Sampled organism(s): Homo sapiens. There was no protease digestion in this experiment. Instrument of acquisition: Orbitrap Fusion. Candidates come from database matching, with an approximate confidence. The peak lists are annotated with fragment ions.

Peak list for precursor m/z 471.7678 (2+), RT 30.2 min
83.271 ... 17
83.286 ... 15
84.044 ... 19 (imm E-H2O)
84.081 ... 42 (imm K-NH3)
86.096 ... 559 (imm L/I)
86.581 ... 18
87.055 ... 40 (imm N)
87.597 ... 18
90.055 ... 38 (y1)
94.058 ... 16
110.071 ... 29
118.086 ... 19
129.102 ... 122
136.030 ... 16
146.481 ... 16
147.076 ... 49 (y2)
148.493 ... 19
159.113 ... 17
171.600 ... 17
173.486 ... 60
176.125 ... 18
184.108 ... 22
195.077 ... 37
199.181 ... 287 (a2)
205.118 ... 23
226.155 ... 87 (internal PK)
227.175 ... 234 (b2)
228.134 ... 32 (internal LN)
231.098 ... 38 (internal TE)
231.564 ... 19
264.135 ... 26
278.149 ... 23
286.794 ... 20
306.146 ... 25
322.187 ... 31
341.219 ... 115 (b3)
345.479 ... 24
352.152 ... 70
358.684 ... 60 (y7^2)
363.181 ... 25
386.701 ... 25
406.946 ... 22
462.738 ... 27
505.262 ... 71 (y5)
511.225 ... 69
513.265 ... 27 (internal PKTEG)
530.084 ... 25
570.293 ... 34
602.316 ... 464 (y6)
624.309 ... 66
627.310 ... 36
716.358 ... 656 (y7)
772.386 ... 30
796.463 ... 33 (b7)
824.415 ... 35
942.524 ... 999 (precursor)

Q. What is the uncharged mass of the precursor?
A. (m/z − 1.00728) × 2 = 941.521 Da.

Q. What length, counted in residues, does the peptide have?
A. 9 amino acid residues.

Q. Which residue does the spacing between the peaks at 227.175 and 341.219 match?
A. The match is asparagine (N): gap 114.044, residue mass 114.043.

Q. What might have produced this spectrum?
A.
  LLNPKTEGA: confident, 99%